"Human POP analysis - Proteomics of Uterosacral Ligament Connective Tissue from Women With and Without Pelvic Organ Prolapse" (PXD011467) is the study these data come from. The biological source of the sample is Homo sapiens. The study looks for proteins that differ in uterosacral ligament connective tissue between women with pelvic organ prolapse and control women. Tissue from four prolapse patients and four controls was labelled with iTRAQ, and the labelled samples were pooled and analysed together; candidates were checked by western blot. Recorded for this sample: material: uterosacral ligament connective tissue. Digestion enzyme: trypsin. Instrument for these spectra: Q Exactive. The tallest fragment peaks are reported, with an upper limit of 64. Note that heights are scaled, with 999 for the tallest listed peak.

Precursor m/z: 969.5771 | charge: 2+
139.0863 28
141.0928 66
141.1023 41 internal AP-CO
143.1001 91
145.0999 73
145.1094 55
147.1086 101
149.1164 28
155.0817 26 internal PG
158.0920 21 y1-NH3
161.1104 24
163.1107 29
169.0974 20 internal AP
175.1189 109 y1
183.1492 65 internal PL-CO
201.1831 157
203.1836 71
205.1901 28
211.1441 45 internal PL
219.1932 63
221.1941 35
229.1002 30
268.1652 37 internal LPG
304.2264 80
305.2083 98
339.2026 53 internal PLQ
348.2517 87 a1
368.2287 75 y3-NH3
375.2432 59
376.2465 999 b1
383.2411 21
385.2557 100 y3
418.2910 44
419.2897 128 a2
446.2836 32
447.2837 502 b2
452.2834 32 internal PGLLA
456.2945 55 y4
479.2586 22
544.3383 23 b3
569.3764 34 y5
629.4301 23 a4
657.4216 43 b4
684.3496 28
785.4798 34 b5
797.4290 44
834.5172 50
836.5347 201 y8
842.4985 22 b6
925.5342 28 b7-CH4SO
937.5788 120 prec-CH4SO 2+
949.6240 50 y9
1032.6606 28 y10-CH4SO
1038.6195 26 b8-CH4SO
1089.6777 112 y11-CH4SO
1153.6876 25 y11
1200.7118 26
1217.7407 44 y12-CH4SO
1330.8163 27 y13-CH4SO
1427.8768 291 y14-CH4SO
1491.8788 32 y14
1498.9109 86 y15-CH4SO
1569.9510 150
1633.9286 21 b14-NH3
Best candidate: [iTRAQ8plex]-AAPLQGM[Oxidation]LPGLLAPLR (prob. 99%)
Mods: an iTRAQ 8-plex tag on the N-terminus and oxidation on M7 | Chemical formula: C81[13C]7H152N23[15N]O22S | Cleavages seen: 12 of 15 | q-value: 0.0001 | Protein match: Collagen alpha-3(VI) chain (COL6A3, P12111) | Position in protein: 610-625 | Order not shown by the fragments: P9-L11, P14-L15